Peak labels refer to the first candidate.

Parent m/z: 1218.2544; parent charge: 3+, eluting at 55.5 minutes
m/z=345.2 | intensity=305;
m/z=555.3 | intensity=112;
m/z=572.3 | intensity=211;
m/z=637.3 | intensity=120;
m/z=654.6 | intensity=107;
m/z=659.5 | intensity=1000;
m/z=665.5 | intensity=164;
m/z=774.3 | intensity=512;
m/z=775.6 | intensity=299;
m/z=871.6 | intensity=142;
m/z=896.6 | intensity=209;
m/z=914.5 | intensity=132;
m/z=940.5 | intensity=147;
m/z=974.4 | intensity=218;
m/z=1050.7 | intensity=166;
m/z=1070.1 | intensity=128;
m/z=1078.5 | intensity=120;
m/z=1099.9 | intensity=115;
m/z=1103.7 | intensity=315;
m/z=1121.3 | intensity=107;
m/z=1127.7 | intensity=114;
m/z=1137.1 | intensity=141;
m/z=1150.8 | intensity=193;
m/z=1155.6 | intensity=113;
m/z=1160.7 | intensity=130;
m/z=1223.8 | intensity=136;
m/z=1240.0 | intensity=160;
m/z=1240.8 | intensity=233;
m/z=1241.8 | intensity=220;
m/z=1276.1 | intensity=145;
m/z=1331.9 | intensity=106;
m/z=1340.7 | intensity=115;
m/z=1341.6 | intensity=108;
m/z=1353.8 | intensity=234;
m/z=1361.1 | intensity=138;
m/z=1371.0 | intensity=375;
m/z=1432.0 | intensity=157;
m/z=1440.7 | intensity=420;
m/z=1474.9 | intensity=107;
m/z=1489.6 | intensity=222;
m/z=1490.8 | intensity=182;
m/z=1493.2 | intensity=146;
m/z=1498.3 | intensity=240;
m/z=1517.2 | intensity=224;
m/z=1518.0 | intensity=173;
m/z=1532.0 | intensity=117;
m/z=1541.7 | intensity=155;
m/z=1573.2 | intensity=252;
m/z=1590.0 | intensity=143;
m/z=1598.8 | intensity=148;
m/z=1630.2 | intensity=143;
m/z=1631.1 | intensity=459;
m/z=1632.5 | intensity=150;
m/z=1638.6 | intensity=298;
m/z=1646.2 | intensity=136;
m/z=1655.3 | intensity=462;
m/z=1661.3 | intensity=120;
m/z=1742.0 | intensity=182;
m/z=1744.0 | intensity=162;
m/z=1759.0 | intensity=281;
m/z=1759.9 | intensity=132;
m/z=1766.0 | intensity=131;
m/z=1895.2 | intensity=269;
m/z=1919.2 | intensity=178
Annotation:
- 774.3: y7+
- 1631.1: b14+
- 1440.7: b24++
- 1103.7: y10+
- 345.2: y3+
- 1759.0: b15+
- 1895.2: y16+
- 1353.8: y12+
- 1240.8: y11+
- 1517.2: y13+
- 1241.8: y11+ M+1
- 572.3: b5+
- 896.6: b8-H2O+
- 1150.8: b19++
- 1541.7: y26++
- 1276.1: b21++
- 1630.2: y14+
- 1223.8: y11-NH3+ or a11+
- 1759.9: b15+ M+1
- 914.5: b8+
- 1532.0: b26-H2O++
- 555.3: b5-NH3+ or y5-H2O+
Shortlist:
* DNENVVNEYSSHLEKHQLYIHETVNSN(deam)IPTK: toss-up, 45%
* DNENVVNEYSSHLEKHQLYIHETVN(deam)SNIPTK: toss-up, 40%

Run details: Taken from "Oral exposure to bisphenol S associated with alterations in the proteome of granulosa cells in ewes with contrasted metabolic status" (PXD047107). The analysed material came from Ovis aries. Sample conditions: strain: Ile-de-France; material: granulosa cells from preovulatory follicles; fraction: gel band 2. The enzyme used for digestion was trypsin. MS used: LTQ Orbitrap Velos. Low-resolution MS/MS; allow 0.5 m/z on fragment masses.